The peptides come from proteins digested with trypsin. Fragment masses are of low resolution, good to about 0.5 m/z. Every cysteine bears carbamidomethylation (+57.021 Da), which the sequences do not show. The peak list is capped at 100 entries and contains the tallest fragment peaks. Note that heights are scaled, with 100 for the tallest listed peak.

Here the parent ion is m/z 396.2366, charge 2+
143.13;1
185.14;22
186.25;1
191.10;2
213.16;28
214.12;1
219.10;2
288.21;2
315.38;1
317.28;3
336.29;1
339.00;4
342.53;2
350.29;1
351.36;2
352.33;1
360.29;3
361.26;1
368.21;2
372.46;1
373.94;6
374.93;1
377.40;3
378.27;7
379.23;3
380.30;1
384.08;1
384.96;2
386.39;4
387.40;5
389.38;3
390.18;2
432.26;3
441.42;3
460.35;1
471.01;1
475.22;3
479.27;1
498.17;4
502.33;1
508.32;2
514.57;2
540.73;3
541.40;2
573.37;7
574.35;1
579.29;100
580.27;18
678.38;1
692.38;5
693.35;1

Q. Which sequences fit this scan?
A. VLFDIGK
Est. probability: 0.95

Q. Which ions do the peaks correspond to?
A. 185.14 [a2], 213.16 [b2], 317.28 [y3], 360.29 [b3], 387.40 [p-H2O++], 432.26 [y4], 475.22 [b4], 579.29 [y5], 580.27 [y5 isotope], 692.38 [y6], 693.35 [y6 isotope]

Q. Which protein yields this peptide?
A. TrmE-type G domain-containing protein (A0A8W8HMQ1), residues 519 to 525; it is shared, with other genes numbering 1.

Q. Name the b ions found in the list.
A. b2, b3 and b4.

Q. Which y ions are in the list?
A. y3, y4, y5 and y6.